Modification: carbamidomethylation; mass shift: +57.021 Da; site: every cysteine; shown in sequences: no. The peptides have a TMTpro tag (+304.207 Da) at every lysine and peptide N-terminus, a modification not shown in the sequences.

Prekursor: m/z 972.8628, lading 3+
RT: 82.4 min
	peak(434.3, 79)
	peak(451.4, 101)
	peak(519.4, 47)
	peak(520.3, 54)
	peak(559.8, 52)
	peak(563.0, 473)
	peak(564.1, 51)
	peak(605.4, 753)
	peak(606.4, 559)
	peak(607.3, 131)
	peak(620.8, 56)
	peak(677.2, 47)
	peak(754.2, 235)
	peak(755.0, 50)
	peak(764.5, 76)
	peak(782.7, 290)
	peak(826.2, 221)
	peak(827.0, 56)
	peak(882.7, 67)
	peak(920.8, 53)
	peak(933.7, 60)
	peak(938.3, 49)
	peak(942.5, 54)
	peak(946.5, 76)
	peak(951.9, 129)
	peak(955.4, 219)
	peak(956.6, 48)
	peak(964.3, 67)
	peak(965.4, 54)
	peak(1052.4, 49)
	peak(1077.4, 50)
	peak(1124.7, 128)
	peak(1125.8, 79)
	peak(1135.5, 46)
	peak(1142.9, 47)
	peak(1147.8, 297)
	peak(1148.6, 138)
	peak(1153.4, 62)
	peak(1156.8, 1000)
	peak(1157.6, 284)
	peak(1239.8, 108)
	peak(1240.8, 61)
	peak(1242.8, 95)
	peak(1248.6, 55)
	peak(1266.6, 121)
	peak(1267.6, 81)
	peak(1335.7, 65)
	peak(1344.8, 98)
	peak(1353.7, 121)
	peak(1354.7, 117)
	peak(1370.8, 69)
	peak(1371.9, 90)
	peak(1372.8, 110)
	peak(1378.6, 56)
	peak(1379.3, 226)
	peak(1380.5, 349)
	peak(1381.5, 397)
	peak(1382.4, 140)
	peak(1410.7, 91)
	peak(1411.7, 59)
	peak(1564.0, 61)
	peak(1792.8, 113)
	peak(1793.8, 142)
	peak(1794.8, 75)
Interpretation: EGN[+0.9840]GTSNSTLSGPGLDSKPGK
Assignment confidence: 95%
Modifications: deamidation on N3
Molecular formula: C105[13C]21H209N27[15N]6O44
Calculated mass: 2915.5658 Da
Matched intensity: 56%
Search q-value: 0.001
From protein: Mediator of RNA polymerase II transcription subunit 1 (MED1, Q15648)
Organism: Homo sapiens
Measured neutral mass: 2915.567 Da
Order taken from the database: G2-T5, S6-S8, P13-L15, P19-G20
Assigned peaks:
434.3: b1+
451.4: y1+
519.4: y4++
563.0: y5++
605.4: y3+
754.2: y9++ or b13++
764.5: b5+
782.7: y10++
826.2: y11++
882.7: y12++
1052.4: b8+
1077.4: y16++
1124.7: y5+
1125.8: y5+ isotope
1135.5: b9-H2O+
1147.8: b18-H2O++ or y18-NH3++
1153.4: b9+
1156.8: b18++
1239.8: y6+
1240.8: y6+ isotope
1248.6: b10-H2O+
1266.6: b10+
1267.6: b10+ isotope
1353.7: b11+
1354.7: b11+ isotope
1410.7: b12+
1411.7: b12+ isotope
1564.0: y10+
1792.8: b16+
1793.8: b16+ isotope

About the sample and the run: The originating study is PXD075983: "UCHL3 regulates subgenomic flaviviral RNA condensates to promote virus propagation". Material from Homo sapiens was analysed. The sample: strain: HEK293; material: streptavidin pulldown of cell lysate; extract: biotinylated proteins (BASU proximity labelling, streptavidin enrichment); mixed conditions: ZIKV sfRNA-BoxB or control RNA motif, Zika virus or mock infection. Protease used: trypsin. How were the spectra acquired? On Q Exactive HF, using CID. The fragment scans are low resolution (about ±0.5 m/z).